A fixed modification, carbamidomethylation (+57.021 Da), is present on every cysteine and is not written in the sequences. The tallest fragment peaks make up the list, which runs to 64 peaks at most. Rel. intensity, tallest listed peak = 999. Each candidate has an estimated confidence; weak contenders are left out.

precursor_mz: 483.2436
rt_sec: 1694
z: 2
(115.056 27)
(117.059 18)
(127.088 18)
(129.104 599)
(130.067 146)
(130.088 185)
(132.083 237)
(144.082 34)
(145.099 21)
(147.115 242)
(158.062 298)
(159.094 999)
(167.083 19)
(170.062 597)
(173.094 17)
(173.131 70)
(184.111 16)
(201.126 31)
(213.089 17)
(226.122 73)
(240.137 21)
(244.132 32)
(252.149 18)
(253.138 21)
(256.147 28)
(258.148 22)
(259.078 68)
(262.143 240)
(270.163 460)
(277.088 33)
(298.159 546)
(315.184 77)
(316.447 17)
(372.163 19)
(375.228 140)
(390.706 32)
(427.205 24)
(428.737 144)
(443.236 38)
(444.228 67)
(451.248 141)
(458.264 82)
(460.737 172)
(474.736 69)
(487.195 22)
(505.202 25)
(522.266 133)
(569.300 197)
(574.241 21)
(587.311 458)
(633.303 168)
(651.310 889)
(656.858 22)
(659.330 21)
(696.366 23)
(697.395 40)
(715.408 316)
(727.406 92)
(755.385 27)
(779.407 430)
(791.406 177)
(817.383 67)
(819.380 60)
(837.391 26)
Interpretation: WKEM[+15.9949]LDK, confident
Mods: oxidation on M4; Elemental formula: C43H68N10O13S; Cleavages seen: 6 of 6; From protein: Tektin-2 (TEKT2, Q9UIF3); Order not shown by the fragments: none
Matched peaks:
- imm W, 159.094
- y(5), 651.310
- y(1)-H2O, 129.104
- b(2)-NH3, 298.159
- y(5)-CH4SO, 587.311
- y(6), 779.407
- y(6)-CH4SO, 715.408
- y(1), 147.115
- y(2), 262.143
- y(1)-NH3, 130.088
- y(5)-H2O, 633.303
- prec-CH4SO 2+, 451.248
- y(3), 375.228
- y(4), 522.266
- y(4)-CH4SO, 458.264
- b(2), 315.184
- prec-NH3 2+, 474.736
- int(EM[+15.9949]-H2O), 259.078
- b(3), 444.228
- b(6), 819.380
- int(EM[+15.9949]), 277.088
- y(2)-H2O, 244.132
- b(6)-CH4SO, 755.385
- int(EM[+15.9949]LD), 505.202
- b(3)-NH3, 427.205
- int(KE), 258.148
- b(4)-NH3, 574.241
- int(KE-H2O), 240.137

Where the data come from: Source species: Homo sapiens. Enzyme: trypsin. The data were collected using HCD fragmentation.